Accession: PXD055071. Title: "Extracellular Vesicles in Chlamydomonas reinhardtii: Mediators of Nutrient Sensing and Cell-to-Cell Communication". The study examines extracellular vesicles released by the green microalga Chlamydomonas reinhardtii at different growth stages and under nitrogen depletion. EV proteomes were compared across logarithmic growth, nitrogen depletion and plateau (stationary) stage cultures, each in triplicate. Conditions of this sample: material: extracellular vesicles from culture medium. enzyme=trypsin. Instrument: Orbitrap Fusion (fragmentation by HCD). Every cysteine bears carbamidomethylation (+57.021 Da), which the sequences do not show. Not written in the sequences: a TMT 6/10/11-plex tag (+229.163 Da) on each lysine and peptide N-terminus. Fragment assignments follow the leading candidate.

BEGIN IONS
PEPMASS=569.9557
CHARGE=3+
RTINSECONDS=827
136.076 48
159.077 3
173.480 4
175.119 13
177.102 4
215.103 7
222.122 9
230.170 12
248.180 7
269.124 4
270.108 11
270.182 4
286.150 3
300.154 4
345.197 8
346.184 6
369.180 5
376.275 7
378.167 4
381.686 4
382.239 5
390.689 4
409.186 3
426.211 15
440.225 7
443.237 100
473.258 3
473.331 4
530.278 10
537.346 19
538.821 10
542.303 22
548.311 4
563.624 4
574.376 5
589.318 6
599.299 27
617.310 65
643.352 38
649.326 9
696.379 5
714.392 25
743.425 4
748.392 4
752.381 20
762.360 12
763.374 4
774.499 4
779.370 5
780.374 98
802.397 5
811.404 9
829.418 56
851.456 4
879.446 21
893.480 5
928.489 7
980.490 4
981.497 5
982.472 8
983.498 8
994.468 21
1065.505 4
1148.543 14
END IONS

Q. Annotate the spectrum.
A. y1 at 175.119, y3 at 346.184, y4 at 443.237, y4++ at 222.122, y5 at 542.303, y6 at 643.352, y7 at 714.392, y8 at 829.418, y9 at 928.489, b1 at 345.197, b3 at 473.258, b4 at 530.278, b5 at 617.310, b6 at 780.374, b7 at 879.446, b8 at 994.468, b9 at 1065.505, y4-NH3 at 426.211, y7-H2O at 696.379, y8-H2O at 811.404, b5-H2O at 599.299, b6-H2O at 762.360, b10-H2O at 1148.543, a5 at 589.318, a6 at 752.381, int VD at 215.103, int PGN at 269.124, int YVD at 378.167, Imm-Y at 136.076, intact tag at 230.170

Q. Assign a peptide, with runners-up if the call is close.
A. DAGGSYVDATVPGNR (confident, 99%)

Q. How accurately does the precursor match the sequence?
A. The calculated value is m/z 569.9548, and the resulting error is +1.5 ppm.

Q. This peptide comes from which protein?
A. Pherophorin domain-containing protein (CHLRE_11g468359v5, A0A2K3D849), residues 630 to 644; number of other genes with the same peptide: 1.